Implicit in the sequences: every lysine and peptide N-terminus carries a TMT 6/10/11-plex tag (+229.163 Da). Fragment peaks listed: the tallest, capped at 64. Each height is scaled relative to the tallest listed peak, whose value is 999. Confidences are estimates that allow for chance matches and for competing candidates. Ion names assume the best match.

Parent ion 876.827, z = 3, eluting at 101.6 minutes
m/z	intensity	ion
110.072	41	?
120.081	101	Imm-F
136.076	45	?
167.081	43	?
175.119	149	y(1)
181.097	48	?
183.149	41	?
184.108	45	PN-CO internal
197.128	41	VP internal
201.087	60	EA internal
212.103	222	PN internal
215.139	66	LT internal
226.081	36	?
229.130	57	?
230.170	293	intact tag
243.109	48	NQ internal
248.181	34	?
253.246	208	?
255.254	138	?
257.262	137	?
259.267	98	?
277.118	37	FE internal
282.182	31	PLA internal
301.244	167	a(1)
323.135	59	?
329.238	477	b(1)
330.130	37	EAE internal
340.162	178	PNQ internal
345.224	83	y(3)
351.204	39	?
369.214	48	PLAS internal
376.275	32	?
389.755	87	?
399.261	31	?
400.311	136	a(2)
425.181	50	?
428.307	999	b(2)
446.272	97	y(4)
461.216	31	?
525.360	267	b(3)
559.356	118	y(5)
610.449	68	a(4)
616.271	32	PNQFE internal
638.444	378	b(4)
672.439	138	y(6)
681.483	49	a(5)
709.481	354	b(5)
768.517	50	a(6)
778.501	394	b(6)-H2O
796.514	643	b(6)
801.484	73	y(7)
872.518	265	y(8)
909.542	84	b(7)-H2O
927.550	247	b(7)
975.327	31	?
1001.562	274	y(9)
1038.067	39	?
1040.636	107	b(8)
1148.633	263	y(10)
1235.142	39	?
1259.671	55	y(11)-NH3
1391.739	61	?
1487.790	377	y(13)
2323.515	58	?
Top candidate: VVPLASMLTPNQFEAELLTGLR
Assignment confidence: 99%
Modified residues: only the fixed ones
Theoretical neutral mass: 2627.4559 Da
Share of listed intensity explained: 84%
Bond coverage: 18 of 21

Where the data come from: Sample species: Lathyrus oleraceus subsp. oleraceus. Experimental condition: material: seed protein isolate. Proteolysis was carried out with trypsin. The experiment used Q Exactive as its mass spectrometer.